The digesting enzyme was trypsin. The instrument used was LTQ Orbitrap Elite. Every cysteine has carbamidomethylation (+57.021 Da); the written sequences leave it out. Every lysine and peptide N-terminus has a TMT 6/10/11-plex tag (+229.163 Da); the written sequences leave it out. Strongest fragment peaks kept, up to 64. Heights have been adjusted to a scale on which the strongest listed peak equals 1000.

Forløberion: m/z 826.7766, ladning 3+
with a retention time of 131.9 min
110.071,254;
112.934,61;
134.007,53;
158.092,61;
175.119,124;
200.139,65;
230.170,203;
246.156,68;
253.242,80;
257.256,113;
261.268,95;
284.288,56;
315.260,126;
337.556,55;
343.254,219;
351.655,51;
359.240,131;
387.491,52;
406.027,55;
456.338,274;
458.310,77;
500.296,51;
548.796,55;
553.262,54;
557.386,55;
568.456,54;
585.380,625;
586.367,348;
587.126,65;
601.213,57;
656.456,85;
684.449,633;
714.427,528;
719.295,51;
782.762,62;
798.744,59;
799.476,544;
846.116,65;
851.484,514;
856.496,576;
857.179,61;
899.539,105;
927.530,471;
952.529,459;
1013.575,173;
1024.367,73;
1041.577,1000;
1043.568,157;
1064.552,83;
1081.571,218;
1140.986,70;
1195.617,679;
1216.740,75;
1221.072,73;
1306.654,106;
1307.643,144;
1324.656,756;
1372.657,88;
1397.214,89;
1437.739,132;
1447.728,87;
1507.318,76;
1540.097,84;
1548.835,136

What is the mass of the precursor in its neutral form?
2477.308 Da. Working: subtract the proton mass 1.00728 from the m/z, then multiply by 3.

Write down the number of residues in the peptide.
It has 20 residues.

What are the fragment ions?
* 175.119 = y1
* 246.156 = y2
* 359.240 = y3
* 458.310 = y4
* 586.367 = y5
* 714.427 = y6
* 851.484 = y7
* 952.529 = y8
* 1081.571 = y9
* 1195.617 = y10
* 1324.656 = y11
* 1437.739 = y12
* 343.254 = b1
* 456.338 = b2
* 585.380 = b3
* 684.449 = b4
* 799.476 = b5
* 856.496 = b6
* 927.530 = b7
* 1041.577 = b8
* 158.092 = y1-NH3
* 1064.552 = y9-NH3
* 1306.654 = y11-H2O
* 1307.643 = y11-NH3
* 315.260 = a1
* 557.386 = a3
* 656.456 = a4
* 899.539 = a7
* 1013.575 = a8
* 110.071 = H immonium
* 230.170 = whole tag

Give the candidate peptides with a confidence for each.
ILEVN(+0.98)GANIENETHQQVIAR
Confidence: very strong, 99%
Other contenders: none

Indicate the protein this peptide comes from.
Na(+)/H(+) exchange regulatory cofactor NHE-RF1 (MGAL_10B090183, A0A8B6EU84), residues 244 to 263.

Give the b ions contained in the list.
b1, b2, b3, b4, b5, b6, b7 and b8.

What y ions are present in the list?
y1, y2, y3, y4, y5, y6, y7, y8, y9, y10, y11 and y12.

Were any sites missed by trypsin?
None.